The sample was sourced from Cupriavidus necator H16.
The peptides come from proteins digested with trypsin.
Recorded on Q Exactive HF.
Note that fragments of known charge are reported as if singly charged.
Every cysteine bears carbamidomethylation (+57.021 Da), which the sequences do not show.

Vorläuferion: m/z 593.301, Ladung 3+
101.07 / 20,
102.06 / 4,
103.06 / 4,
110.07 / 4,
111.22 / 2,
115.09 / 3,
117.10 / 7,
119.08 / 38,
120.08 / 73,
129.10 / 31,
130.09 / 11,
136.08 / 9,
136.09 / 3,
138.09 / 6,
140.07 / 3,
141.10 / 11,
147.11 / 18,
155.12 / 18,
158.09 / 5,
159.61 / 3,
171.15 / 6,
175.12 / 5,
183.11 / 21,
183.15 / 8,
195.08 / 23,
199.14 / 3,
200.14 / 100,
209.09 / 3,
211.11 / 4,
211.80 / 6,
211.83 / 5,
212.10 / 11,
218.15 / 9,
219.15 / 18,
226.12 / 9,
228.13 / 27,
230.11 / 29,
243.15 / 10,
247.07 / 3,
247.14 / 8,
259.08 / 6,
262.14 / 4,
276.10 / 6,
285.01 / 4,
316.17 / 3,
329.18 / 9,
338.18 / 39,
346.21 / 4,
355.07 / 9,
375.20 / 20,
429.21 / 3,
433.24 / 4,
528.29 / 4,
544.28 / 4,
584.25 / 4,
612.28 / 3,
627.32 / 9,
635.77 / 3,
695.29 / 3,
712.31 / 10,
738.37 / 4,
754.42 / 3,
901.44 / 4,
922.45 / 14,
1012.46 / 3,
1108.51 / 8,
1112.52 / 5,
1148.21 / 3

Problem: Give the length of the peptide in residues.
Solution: It has 15 residues.

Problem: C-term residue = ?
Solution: Arginine (R)

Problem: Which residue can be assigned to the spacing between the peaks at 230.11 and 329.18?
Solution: That is a gap of 99.07, so it matches valine (V) (residue mass 99.07).

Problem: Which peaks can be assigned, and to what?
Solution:
m/z 175.12: y1 +R
m/z 338.18: y2 +Y
m/z 584.25: y4 +MD
m/z 712.31: y5 +Q
m/z 922.45: y7 +PI
m/z 1108.51: y9 +GE
m/z 230.11: b2 +TQ
m/z 329.18: b3 +V
m/z 158.09: y1-NH3
m/z 695.29: y5-NH3
m/z 212.10: b2-H2O
m/z 101.07: imm Q
m/z 102.06: imm E
m/z 136.08: imm Y

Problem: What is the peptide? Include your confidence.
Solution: {"TQVVNKGEPIQMDYR": 0.99}

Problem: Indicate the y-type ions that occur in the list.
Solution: y1, y2, y4, y5, y7 and y9.

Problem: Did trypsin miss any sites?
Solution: 1 skipped, after K6.

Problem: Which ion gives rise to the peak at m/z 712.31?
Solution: The annotation at m/z 712.31 is y5, which stands for the last 5 residues (QMDYR), charge 1+.